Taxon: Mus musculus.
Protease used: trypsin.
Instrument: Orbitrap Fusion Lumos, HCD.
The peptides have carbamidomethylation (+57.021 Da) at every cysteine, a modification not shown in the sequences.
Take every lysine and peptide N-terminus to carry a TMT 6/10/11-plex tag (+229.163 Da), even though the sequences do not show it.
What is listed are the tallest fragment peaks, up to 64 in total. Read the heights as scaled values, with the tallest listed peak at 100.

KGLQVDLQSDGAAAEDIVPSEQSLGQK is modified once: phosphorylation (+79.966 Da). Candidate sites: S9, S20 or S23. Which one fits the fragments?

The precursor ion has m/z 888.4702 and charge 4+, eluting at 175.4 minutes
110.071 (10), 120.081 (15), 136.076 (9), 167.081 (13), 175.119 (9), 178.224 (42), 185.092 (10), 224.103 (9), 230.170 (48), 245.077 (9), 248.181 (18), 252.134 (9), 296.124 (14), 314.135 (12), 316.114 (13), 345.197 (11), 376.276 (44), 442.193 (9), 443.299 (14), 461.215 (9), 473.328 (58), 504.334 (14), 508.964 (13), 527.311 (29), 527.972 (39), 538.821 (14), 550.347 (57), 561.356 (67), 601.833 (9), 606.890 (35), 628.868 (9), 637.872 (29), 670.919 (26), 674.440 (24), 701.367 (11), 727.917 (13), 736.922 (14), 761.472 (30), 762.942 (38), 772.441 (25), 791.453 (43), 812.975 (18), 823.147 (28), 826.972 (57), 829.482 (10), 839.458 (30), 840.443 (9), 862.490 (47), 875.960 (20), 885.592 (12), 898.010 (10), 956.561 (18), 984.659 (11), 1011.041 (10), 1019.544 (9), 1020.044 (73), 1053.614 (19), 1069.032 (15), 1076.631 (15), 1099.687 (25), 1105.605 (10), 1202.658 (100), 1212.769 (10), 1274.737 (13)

Assigned site S9: KGLQVDLQS(ph)DGAAAEDIVPSEQSLGQK. The fragment evidence, b12++ at 875.960, b16++ at 1069.032 and y9 at 1202.658, agrees with S9 but not with S20. y5 at 761.472, b12++ at 875.960 and y9 at 1202.658 can be explained by S9 but not by S23.

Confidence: 0.99
Marked peaks: PS-H2O internal = 167.081, PS internal = 185.092, cleaved tag = 230.170, ED internal = 245.077, PSE-H2O internal = 296.124, PSE internal = 314.135, AED internal = 316.114, y1 = 376.276, PSEQ internal = 442.193, b4++ = 443.299, y2 = 504.334, b6++ = 550.347, y3 = 561.356, y9++ = 601.833, b7++ = 606.890, b8++ = 670.919, y4 = 674.440, y5 = 761.472, b10-H3PO4++ = 762.942, b11-H3PO4++ = 791.453, b12-H3PO4++ = 826.972, b11++ = 840.443, b13-H3PO4++ = 862.490, b12++ = 875.960, b4 = 885.592, b14-H3PO4++ = 898.010, b5 = 984.659, b16-H3PO4++ = 1020.044, b16++ = 1069.032, b6 = 1099.687, y8 = 1105.605, y9 = 1202.658, b7 = 1212.769